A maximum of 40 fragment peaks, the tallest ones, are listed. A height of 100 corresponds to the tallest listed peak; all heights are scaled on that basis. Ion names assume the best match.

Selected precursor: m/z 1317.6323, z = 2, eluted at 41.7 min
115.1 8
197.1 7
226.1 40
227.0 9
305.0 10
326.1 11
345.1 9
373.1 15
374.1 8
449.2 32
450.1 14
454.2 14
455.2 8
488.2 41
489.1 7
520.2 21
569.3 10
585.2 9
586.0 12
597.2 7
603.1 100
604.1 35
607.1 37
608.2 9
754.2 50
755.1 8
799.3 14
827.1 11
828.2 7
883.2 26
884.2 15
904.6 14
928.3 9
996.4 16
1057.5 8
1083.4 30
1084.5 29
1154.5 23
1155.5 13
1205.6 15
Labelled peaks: a2 197.1, y3 or b3-NH3 305.0, y5 449.2, y6 520.2, a5 569.3, b5 597.2, y7 607.1, y7 iso1 608.2, y8 754.2, y8 iso1 755.1, a7 799.3, b7 827.1, b7 iso1 828.2, y9 883.2, y9 iso1 884.2, y18++ 904.6, y10 996.4, y11 1083.4, y12 1154.5, y12 iso1 1155.5, y23++ 1205.6
Putative peptide: (-17.03)-QIPQFDDPVEQSLASLEFSAGSTGK, secure
Molecular formula: C116H176N28O42
Monoisotopic mass: 2633.2497 Da
Explained intensity: 50%
Cleavages seen: 11 of 24
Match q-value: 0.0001
From protein: Homeotic protein female sterile (fs(1)h, P13709)
Species: Drosophila melanogaster
Observed mass: 2633.250 Da
Order taken from the database: Q1-I2, P3-F5, P8-L13, G21-K25

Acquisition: The study's record names Drosophila melanogaster and Homo sapiens. The sample: strain: S2. Digested with trypsin. Spectra from Orbitrap Fusion. Expect fragment mass errors of up to 0.5 m/z.